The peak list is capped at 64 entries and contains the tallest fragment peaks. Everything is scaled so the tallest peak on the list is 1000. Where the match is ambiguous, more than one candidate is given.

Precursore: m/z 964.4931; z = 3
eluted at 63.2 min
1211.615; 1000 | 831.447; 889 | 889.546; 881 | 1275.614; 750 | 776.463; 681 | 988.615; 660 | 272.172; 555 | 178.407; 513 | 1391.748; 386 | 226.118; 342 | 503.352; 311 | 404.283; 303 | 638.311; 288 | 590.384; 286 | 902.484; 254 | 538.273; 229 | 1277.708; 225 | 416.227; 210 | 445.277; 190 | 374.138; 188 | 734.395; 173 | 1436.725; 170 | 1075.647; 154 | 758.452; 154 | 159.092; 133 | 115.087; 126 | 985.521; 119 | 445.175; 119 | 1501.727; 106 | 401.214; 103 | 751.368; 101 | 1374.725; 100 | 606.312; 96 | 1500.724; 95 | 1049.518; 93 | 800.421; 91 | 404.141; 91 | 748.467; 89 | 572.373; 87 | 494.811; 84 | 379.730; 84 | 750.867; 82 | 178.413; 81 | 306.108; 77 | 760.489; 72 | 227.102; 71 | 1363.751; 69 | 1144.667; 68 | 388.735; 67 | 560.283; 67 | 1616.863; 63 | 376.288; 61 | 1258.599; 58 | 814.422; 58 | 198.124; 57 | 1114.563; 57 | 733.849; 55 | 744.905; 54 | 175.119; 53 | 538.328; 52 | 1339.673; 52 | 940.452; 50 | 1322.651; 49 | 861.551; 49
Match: (+304.21)-VVSWLVSSDNPQPEM(+15.99)APPVHEPR
Assignment confidence: very high
Elemental formula: C122[13C]7H200N32[15N]2O39S | Error: -1.2 ppm | Share of listed intensity explained: 87% | Bond coverage: 18 of 22 | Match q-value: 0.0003 | Protein: Segment polarity protein dishevelled homolog DVL-2 (DVL2, O14641) | Organism: Homo sapiens | Neutral mass: 2890.457 Da
Annotated peaks: 1211.615 is y11-CH4SO | 831.447 is y7 | 889.546 is b5 | 1275.614 is y11 | 776.463 is b4 | 988.615 is b6 | 272.172 is y2 | 1391.748 is b10 | 226.118 is PQ internal | 503.352 is b2 | 404.283 is b1 | 638.311 is y11(2+) | 590.384 is b3 | 902.484 is y8 | 538.273 is y4 | 1277.708 is b9 | 416.227 is y7(2+) | 374.138 is PEM(+15.99) internal | 734.395 is y6 | 1436.725 is y13-CH4SO | 1075.647 is b7 | 758.452 is b4-H2O | 159.092 is W immonium | 985.521 is y9-CH4SO | 445.175 is PEM(+15.99)A internal | 1501.727 is y13+i | 401.214 is y3 | 751.368 is y13(2+)+i | 1374.725 is b10-NH3 | 606.312 is y11-CH4SO(2+) | 1500.724 is y13 | 1049.518 is y9 | 404.141 is SSDN internal | 748.467 is a4 | 572.373 is b3-H2O | 750.867 is y13(2+) | 227.102 is PE internal | 1363.751 is a10 | 1144.667 is b8-H2O | 560.283 is PPVHE internal | 1616.863 is b12 | 376.288 is a1 | 1258.599 is y11-NH3 | 814.422 is y7-NH3 | 198.124 is PQ-CO internal | 1114.563 is y10-CH4SO | 175.119 is y1 | 1339.673 is y12-CH4SO | 861.551 is a5

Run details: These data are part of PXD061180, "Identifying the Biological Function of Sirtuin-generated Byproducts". Species sampled: Homo sapiens. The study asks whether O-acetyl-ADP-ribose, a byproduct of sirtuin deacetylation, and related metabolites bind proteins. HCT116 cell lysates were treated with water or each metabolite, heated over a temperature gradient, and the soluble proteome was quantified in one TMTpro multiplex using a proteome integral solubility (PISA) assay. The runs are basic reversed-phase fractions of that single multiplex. Conditions of this sample: strain: HCT116; material: cell lysate; extract: soluble fraction after 48-58 °C heat gradient; multiplexed treatments: water control, O-acetyl-ADP-ribose, ADP-ribose, nicotinamide, NAD, AMP (1 mM each). The digestion used trypsin. Instrument: Orbitrap Fusion Lumos; fragmentation: HCD.